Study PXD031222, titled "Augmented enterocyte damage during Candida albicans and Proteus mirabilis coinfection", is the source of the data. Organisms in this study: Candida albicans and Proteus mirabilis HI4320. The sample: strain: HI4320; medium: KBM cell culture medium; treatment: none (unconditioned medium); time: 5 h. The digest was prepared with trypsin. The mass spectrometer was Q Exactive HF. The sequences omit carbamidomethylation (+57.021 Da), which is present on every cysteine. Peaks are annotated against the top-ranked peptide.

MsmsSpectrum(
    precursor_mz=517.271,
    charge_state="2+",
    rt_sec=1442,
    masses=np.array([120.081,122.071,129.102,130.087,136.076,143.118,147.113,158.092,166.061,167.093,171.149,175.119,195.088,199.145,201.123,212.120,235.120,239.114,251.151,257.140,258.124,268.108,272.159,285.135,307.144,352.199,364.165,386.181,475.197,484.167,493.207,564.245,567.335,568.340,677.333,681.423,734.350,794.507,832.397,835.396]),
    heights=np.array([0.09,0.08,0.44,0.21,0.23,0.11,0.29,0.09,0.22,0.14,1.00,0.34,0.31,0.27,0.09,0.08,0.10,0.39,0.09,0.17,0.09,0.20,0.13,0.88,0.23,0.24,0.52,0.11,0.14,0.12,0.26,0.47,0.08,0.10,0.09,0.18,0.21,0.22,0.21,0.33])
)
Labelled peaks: 147.113 (y_1), 307.144 (y_2), 364.165 (y_3), 493.207 (y_4), 564.245 (y_5), 677.333 (y_6), 734.350 (y_7), 835.396 (y_8), 199.145 (b_2), 129.102 (y_1-18), 130.087 (y_1-17), 475.197 (y_4-18), 171.149 (a_2), 201.123 (internal VT), 272.159 (internal TGI)
Suggested sequence: VVTGIAEGCK
Confidence: confident, 99%
PTMs: only the fixed ones; Elemental formula: C43H76N12O15S; Share of listed intensity explained: 49%; Bonds covered: 8 of 9; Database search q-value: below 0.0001; Source protein: Phosphoribosylformylglycinamidine cyclo-ligase (purM, B4EY89); Protein positions: 122-131; Protein's organism: Proteus mirabilis; Observed mass: 1032.527 Da